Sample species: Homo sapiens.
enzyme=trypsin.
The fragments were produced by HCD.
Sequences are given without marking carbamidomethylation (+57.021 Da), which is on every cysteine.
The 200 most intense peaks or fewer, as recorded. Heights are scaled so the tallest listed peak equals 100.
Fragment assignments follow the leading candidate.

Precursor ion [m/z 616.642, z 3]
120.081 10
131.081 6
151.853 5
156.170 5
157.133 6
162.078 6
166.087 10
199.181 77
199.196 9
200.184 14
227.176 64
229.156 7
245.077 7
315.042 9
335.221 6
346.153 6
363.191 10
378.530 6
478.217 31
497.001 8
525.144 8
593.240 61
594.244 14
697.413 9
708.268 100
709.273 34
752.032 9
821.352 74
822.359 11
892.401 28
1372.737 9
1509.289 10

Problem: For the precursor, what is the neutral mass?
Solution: It is 1846.904 Da, since (m/z − 1.00728) × 3 gives that value.

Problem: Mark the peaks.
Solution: [(363.191, "y3"), (478.217, "y4"), (593.240, "y5"), (708.268, "y6"), (821.352, "y7"), (892.401, "y8"), (227.176, "b2"), (697.413, "b6"), (199.181, "a2"), (245.077, "internal-DE"), (200.184, "a2 M+1"), (594.244, "y5 M+1"), (709.273, "y6 M+1"), (822.359, "y7 M+1")]

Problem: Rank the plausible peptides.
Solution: ILLLDEATSALDN(deam)DSEK - 0.99